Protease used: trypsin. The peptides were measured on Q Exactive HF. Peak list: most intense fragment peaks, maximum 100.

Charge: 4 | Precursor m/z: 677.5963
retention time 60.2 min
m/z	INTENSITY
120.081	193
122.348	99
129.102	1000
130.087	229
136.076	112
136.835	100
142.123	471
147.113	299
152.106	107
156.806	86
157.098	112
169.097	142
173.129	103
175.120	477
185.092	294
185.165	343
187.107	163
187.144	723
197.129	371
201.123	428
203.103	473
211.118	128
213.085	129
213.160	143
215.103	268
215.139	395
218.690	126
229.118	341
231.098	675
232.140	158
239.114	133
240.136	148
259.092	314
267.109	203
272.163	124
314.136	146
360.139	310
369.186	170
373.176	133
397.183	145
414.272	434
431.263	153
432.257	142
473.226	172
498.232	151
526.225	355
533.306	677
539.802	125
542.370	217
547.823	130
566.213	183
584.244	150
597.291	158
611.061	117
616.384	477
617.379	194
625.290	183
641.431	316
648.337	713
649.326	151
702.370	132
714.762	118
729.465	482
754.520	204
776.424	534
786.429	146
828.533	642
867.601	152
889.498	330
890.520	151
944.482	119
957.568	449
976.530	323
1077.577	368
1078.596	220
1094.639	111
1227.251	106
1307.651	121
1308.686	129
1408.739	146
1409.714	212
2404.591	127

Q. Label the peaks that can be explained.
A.
- y1, 175.120
- a2, 187.144
- b2-H2O, 197.129
- b2, 215.139
- y2, 232.140
- int(TEE), 360.139
- y4, 432.257
- b4, 473.226
- y5, 533.306
- y6, 648.337
- y24++++, 649.326
- y7, 776.424
- y8, 889.498
- y9, 976.530
- y10, 1077.577
- y13, 1408.739

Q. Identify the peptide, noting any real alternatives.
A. ITEEIKDGEGNITTETSLKDTTVGR
ID confidence: 0.99
Another precursor seems to contribute: SATHEVLGGLTLR, 2+, precursor 677.38. Ions: b4 397.183, b5 526.225, b6 625.290, y7 729.465, y8 828.533, y9 957.568, y10 1094.639